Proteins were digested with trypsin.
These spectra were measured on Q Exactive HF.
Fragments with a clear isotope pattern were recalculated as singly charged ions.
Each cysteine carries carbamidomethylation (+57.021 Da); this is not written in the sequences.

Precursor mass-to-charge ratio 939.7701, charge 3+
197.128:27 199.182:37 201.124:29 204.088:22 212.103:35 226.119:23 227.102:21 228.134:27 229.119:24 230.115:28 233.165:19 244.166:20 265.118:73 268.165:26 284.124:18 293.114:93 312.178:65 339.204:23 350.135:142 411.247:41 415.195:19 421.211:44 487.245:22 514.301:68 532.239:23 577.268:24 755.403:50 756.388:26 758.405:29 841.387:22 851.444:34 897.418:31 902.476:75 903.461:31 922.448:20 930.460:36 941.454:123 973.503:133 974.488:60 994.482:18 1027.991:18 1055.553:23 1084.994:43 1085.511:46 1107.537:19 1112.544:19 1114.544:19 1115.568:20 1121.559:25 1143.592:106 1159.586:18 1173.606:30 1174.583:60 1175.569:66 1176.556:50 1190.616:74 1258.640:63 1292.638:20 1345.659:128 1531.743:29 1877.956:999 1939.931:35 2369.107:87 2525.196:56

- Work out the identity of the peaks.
  265.118 (a(2)) | 293.114 (b(2)) | 312.178 (y(2)) | 350.135 (b(3)) | 411.247 (y(3)) | 755.403 (y(6)) | 902.476 (y(7)) | 973.503 (y(8)) | 1084.994 (y(19)²⁺) | 1176.556 (y(21)-NH3²⁺) | 1258.640 (y(11)) | 1345.659 (y(12)) | 1531.743 (y(13)) | 1939.931 (y(17)) | 2369.107 (y(21)) | 2525.196 (y(23))

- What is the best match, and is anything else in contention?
  YEGVSIDNFSSSWSDGLAFCALVHR 99%